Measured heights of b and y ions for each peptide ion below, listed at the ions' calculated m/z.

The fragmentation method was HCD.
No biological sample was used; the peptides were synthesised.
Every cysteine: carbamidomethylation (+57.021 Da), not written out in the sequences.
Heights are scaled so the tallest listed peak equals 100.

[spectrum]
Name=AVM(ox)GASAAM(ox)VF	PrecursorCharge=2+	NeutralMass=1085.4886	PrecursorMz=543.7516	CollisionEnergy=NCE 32
m/e          Abundance    assignment
--------------------------------------
166.086      100          y1
171.113      14           b2
265.155      32           y2
318.148      15           b3
375.170      8            b4
412.190      5            y3
446.207      13           b5
533.239      8            b6
604.276      29           b7
675.313      78           b8
822.348      23           b9
921.417      2            b10

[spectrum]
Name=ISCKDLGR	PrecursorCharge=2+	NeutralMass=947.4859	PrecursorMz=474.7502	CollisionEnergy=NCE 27
m/e          Abundance    assignment
--------------------------------------
175.119      3            y1
201.123      10           b2
232.140      4            y2
345.224      17           y3
374.692      42           y6^2
418.208      100          y7^2
460.251      19           y4
588.346      18           y5
604.276      6            b5
748.377      26           y6
835.409      22           y7

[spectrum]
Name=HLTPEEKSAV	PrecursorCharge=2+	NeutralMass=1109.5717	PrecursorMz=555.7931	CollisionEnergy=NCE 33
m/e          Abundance    assignment
--------------------------------------
118.086      5            y1
189.123      6            y2
251.150      100          b2
276.155      3            y3
352.198      34           b3
380.198      3            y7^2
404.250      12           y4
418.219      2            b7^2
461.735      12           b8^2
497.254      7            b9^2
533.293      8            y5
578.293      8            b5
662.336      3            y6
707.336      19           b6
759.388      26           y7
835.431      6            b7
860.436      28           y8
973.520      4            y9

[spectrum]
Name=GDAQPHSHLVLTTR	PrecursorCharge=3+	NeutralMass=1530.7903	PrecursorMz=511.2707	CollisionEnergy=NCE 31
m/e          Abundance    assignment
--------------------------------------
173.056      7            b2
175.119      4            y1
244.093      12           b3
372.151      3            b4
377.214      8            y3
415.681      3            b8^2
420.259      2            y7^2
463.775      5            y8^2
472.223      8            b9^2
490.298      27           y4
521.757      4            b10^2
532.304      19           y9^2
580.830      100          y10^2
589.367      24           y5
680.378      10           y12^2
702.451      9            y6
830.354      5            b8
839.510      9            y7
926.542      22           y8
1063.601     1            y9
1160.653     1            y10

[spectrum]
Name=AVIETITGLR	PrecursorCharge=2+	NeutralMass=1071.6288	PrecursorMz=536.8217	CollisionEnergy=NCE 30
m/e          Abundance    assignment
--------------------------------------
171.113      50           b2
175.119      6            y1
284.197      18           b3
345.224      15           y3
413.239      6            b4
446.272      34           y4
451.769      9            y8^2
514.287      3            b5
559.356      30           y5
660.404      91           y6
789.446      100          y7
902.531      82           y8

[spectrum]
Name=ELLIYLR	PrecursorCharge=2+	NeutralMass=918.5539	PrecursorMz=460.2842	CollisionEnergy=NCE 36
m/e          Abundance    assignment
--------------------------------------
175.119      64           y1
243.134      25           b2
288.203      19           y2
451.266      100          y3
564.350      76           y4
677.434      64           y5

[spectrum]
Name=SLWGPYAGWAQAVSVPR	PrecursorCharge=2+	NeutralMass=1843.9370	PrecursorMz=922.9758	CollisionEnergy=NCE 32
m/e          Abundance    assignment
--------------------------------------
175.119      9            y1
201.123      9            b2
272.172      57           y2
371.240      11           y3
387.203      7            b3
444.224      26           b4
458.272      38           y4
557.341      15           y5
628.378      21           y6
701.367      24           y13^2
704.340      2            b6
729.878      10           y14^2
756.436      24           y7
775.377      8            b7
822.918      9            y15^2
827.473      53           y8
832.399      2            b8
1013.553     25           y9
1070.574     100          y10
1141.611     41           y11
1304.675     8            y12
1401.727     28           y13
1458.749     27           y14

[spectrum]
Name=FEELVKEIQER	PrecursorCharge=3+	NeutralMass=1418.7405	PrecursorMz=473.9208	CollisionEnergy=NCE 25
m/e          Abundance    assignment
--------------------------------------
175.119      2            y1
277.118      25           b2
304.162      2            y2
401.725      9            y6^2
406.161      5            b3
432.220      7            y3
438.229      1            b7^2
451.259      11           y7^2
507.801      16           y8^2
519.245      2            b4
545.304      6            y4
572.322      100          y9^2
636.843      51           y10^2
674.347      12           y5
802.442      7            y6
875.451      2            b7
901.510      3            y7

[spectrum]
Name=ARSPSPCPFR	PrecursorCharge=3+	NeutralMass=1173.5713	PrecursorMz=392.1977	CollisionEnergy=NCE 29
m/e          Abundance    assignment
--------------------------------------
158.092      3            b3^2
175.119      22           y1
210.124      5            y3^2
228.146      5            b2
250.135      4            b5^2
298.661      6            b6^2
315.178      16           b3
322.187      6            y2
338.665      16           y5^2
378.677      2            b7^2
419.240      100          y3
499.262      76           b5
579.271      19           y4
676.324      32           y5

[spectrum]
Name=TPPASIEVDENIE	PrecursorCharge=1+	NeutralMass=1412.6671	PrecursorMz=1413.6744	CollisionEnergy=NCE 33
m/e          Abundance    assignment
--------------------------------------
199.108      72           b2
296.160      51           b3
367.198      59           b4
454.230      59           b5
567.314      100          b6
696.356      84           b7
795.425      62           b8
910.452      43           b9
1039.494     24           b10
1153.537     19           b11
1266.621     16           b12
1312.627     29           y12

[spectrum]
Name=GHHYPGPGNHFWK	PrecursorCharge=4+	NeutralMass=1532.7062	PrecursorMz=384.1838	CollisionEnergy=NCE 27
m/e          Abundance    assignment
--------------------------------------
147.113      54           y1
166.577      7            b3^2
195.088      25           b2
248.109      6            b4^2
295.817      13           y7^3
296.635      8            b5^2
309.163      7            y4^2
325.146      15           b6^2
332.147      100          b3
333.192      25           y2
347.175      45           y9^3
352.158      3            b10^3
373.672      4            b7^2
394.696      10           y6^2
402.183      7            b8^2
443.222      82           y7^2
447.216      6            y11^3
459.204      8            b9^2
463.207      17           b12^3
471.733      62           y8^2
480.261      24           y3
495.210      51           b4
520.259      38           y9^2
527.734      6            b10^2
617.319      8            y4
649.284      10           b6
731.362      6            y5
788.384      20           y6
885.437      13           y7
917.401      3            b9
942.458      20           y8

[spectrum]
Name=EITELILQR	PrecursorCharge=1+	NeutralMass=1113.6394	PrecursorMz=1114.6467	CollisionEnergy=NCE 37
m/e          Abundance    assignment
--------------------------------------
175.119      81           y1
243.134      48           b2
303.178      14           y2
344.182      78           b3
416.262      17           y3
473.224      100          b4
529.346      13           y4
586.308      59           b5
642.430      33           y5
699.392      9            b6
985.604      15           y8

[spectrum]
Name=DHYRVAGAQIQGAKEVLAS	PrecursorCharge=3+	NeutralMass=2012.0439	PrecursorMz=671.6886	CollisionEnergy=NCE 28
m/e          Abundance    assignment
--------------------------------------
106.050      18           y1
177.087      16           y2
253.093      8            b2
435.714      3            b8^2
499.744      29           b9^2
556.286      13           b10^2
620.315      11           b11^2
648.826      3            b12^2
671.870      100          y14^2
684.344      5            b13^2
748.392      5            b14^2
774.436      8            y8
812.913      8            b15^2
862.447      18           b16^2
870.422      8            b8
902.494      5            y9
918.989      11           b17^2
954.508      5            b18^2
998.480      8            b9
1111.564     5            b10